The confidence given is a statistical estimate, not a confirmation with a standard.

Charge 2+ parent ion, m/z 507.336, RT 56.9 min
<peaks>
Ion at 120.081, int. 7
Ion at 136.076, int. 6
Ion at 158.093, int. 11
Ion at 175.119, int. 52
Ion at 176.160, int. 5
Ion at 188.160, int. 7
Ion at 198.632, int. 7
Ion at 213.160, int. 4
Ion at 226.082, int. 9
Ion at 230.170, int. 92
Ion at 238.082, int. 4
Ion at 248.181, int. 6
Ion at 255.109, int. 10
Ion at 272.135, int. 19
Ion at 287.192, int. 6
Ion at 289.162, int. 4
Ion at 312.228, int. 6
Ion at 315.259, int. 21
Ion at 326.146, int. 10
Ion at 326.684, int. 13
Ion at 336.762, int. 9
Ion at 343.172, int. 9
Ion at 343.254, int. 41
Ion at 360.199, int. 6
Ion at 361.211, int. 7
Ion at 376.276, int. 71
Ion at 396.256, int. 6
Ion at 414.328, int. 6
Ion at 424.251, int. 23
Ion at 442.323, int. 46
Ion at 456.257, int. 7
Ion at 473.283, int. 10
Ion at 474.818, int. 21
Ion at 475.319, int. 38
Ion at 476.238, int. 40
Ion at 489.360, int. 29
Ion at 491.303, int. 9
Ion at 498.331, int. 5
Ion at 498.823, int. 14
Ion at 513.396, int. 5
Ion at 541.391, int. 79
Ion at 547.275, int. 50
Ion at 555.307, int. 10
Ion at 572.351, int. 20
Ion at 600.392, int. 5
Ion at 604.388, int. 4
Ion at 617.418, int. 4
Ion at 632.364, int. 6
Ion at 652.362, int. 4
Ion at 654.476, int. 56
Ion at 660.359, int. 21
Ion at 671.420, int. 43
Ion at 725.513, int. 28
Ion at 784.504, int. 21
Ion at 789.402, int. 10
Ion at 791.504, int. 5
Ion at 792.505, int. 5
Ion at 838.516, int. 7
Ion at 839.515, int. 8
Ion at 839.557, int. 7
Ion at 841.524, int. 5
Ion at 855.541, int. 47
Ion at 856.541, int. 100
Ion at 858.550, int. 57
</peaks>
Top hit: [TMT6plex]-LVVLANR
How sure: 99%
Mods: a TMT 6/10/11-plex tag on the N-terminus
Monoisotopic mass: 1012.6596 Da
Explained intensity: 45%
Bond coverage: 6 of 6
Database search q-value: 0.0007
Species: Drosophila melanogaster
Precursor neutral mass: 1012.657 Da
Explained peaks: 158.09 y1-NH3 | 175.12 y1 | 230.17 tag ion | 272.14 y2-NH3 | 289.16 y2 | 312.23 int VVL | 315.26 a1 | 343.17 y3-NH3 | 343.25 b1 | 360.20 y3 | 414.33 a2 | 442.32 b2 | 456.26 y4-NH3 | 473.28 y4 | 498.33 precursor-H2O 2+ | 498.82 precursor-NH3 2+ | 513.40 a3 | 541.39 b3 | 572.35 y5 | 654.48 b4 | 671.42 y6 | 725.51 b5 | 839.56 b6
Looks chimeric with: [TMT6plex]-MDALENQLK[TMT6plex], charge 3, m/z 507.29; its peaks: 376.28 y1 | 476.24 b2 | 489.36 y2 | 547.28 b3 | 617.42 y3 | 660.36 b4 | 789.40 b5

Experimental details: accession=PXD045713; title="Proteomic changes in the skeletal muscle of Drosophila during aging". The sample derives from Drosophila melanogaster. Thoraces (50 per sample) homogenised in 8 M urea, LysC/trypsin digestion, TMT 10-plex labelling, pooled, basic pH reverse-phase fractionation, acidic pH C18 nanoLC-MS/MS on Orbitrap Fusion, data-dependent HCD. Conditions of this sample: run type: fraction series; strain: w1118; material: thorax (skeletal muscle), male; mixed conditions: age 1 week and 8 weeks; fraction: 15. Cleaved with trypsin. For these measurements the instrument was Orbitrap Fusion and fragmentation was done by HCD.